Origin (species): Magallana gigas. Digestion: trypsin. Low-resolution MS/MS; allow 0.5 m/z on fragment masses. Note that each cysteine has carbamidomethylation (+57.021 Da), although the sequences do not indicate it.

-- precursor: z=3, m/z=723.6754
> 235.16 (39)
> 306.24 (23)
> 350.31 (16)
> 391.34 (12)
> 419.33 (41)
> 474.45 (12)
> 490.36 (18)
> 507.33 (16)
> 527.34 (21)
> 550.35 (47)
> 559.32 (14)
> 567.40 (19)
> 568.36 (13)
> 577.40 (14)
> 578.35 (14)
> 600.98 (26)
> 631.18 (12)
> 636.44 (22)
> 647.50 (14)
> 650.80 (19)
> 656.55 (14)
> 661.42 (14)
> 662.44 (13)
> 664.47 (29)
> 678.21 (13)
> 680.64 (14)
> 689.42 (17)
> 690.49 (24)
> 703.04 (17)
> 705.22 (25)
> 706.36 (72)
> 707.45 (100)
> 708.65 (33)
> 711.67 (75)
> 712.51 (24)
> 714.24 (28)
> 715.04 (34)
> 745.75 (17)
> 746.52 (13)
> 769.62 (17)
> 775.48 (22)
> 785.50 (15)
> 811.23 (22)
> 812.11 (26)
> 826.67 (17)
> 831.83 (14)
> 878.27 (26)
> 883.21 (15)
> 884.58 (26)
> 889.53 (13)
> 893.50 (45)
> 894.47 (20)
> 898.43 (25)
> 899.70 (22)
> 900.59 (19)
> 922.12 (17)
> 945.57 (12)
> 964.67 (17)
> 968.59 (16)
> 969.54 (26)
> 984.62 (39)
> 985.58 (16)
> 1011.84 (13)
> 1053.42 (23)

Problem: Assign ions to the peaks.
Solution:
507.33: y4
707.45: y6
893.50: y8
1053.42: y9
527.34: y9^2
600.98: y10^2
785.50: b6
898.43: b7
969.54: b8
831.83: b14^2
968.59: b16^2
636.44: y11^2 or b5-18
708.65: y6 13C
894.47: y8 13C

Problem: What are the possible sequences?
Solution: LEKPWMIAFCGEEACLSK
P(correct): 99%